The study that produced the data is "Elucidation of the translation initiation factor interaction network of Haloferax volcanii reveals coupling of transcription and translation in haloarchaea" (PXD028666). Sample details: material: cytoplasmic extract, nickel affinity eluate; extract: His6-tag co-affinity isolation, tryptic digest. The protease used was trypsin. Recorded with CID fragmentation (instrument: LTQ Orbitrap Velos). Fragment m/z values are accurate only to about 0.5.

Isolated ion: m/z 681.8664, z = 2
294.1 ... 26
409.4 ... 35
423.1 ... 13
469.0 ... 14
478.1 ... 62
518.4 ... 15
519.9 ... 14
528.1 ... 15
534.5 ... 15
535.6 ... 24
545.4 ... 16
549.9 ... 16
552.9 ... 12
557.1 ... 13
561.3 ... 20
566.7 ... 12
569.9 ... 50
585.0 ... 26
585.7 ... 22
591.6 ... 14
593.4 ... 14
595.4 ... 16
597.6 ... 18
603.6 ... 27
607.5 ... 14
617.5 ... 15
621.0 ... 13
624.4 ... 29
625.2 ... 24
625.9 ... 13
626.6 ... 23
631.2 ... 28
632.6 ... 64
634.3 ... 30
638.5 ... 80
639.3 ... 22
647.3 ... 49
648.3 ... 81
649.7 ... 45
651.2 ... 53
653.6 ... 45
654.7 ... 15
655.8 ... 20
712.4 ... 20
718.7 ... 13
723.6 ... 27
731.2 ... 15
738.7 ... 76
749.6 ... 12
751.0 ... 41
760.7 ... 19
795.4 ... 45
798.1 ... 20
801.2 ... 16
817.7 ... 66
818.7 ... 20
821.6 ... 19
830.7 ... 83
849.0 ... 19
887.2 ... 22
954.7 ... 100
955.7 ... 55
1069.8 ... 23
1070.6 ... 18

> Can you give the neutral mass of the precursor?
The m/z less the proton mass (1.00728), all multiplied by 2, is 1361.718 Da.

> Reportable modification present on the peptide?
No, none.

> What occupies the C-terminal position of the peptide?
Arginine, R.

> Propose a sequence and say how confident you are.
- GHVDHGKSTLVGR - confident

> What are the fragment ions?
409.4	b4
478.1	y9(2+)
518.4	a5
535.6	y10(2+)
545.4	y5
585.0	y11(2+)
632.6	y6
653.6	y12(2+)
760.7	y7
817.7	y8
818.7	y8+i
954.7	y9
955.7	y9+i
1069.8	y10
1070.6	y10+i

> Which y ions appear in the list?
y5, y6, y7, y8, y9, y10, y11 and y12.

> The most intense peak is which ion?
It is y9 at m/z 954.7: the last 9 residues (HGKSTLVGR), charge 1+.